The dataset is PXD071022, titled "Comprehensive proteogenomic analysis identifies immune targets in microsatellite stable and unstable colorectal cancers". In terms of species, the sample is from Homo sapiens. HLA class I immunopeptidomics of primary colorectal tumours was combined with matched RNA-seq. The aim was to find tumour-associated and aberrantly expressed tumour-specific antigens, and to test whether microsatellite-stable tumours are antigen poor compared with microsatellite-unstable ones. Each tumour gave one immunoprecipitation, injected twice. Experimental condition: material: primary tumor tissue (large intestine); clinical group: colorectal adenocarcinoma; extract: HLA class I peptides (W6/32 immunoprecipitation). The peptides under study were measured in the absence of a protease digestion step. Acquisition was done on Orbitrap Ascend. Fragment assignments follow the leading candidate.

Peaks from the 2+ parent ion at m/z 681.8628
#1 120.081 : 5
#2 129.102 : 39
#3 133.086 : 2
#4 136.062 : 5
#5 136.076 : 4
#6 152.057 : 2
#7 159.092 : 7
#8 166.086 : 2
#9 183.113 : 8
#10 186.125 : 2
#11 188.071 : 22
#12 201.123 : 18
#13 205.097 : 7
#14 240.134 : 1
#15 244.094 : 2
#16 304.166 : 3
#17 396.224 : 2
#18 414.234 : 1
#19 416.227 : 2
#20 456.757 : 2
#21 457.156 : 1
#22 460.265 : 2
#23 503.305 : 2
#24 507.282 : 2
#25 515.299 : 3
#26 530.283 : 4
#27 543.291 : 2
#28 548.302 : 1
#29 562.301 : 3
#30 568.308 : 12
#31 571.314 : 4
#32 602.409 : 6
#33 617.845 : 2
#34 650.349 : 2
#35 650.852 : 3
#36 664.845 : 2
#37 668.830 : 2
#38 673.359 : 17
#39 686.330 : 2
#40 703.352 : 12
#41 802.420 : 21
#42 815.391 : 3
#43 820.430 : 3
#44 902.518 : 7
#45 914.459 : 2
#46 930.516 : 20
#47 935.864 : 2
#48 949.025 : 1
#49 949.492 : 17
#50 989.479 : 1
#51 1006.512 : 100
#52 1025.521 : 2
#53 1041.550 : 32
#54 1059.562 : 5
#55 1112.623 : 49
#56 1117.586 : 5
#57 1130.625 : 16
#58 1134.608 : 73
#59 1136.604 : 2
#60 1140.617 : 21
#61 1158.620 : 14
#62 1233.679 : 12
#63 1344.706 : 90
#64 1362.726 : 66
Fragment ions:
120.081	imm(F)
159.092	imm(W)
186.125	KG internal
201.123	a2
205.097	y1
244.094	EN internal
304.166	y2
396.224	b4-H2O
414.234	b4
460.265	GFVR internal
530.283	b9++
543.291	b5-H2O
686.330	y5-NH3
703.352	y5
802.420	y6
949.492	y7
989.479	y8-NH3
1006.512	y8
1041.550	b9-H2O
1059.562	b9
1117.586	y9-NH3
1134.608	y9
1140.617	b10-H2O
1158.620	b10
1233.679	y10
1362.726	prec
Likeliest peptide: EVKGFVRENVW [99%]
Mods: none
Monoisotopic mass: 1361.7092 Da
Precursor mass error: +1.4 ppm
Bonds covered: 8 of 10
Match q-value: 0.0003
From protein: Protein lifeguard 1 (GRINA, Q7Z429)
Organism: Homo sapiens
Observed mass: 1361.711 Da
Stretches of unproven order: R7-N9